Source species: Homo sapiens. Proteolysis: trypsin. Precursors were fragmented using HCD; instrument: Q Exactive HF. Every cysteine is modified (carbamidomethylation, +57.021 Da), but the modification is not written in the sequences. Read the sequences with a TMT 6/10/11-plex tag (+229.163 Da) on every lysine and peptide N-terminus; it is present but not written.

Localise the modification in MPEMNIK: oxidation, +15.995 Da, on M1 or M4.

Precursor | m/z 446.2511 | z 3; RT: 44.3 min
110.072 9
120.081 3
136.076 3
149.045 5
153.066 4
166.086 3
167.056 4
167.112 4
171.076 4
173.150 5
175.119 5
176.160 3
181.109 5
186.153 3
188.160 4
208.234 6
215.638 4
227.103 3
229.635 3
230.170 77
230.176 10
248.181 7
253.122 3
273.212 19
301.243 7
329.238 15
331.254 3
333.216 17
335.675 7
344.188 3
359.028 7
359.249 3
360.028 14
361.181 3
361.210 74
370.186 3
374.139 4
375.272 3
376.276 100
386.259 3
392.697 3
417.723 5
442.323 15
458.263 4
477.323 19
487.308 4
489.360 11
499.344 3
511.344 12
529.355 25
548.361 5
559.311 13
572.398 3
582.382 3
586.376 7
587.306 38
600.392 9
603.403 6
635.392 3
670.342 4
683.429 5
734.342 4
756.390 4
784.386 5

M4 fits b1 at 361.210, b2 at 458.263 and b3 at 587.306; the alternative, M1, fails to. Site = M4; peptide = MPEM[Oxidation]NIK.

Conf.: high
Peaks accounted for: {"227.10": "internal-PE", "230.17": "cleaved tag", "333.22": "a1", "359.25": "y1-NH3", "361.21": "b1", "374.14": "internal-PEM[Oxidation]", "376.28": "y1", "458.26": "b2", "489.36": "y2", "559.31": "a3", "586.38": "y3-NH3", "587.31": "b3", "603.40": "y3", "670.34": "b4-CH4SO", "734.34": "b4", "784.39": "b5-CH4SO"}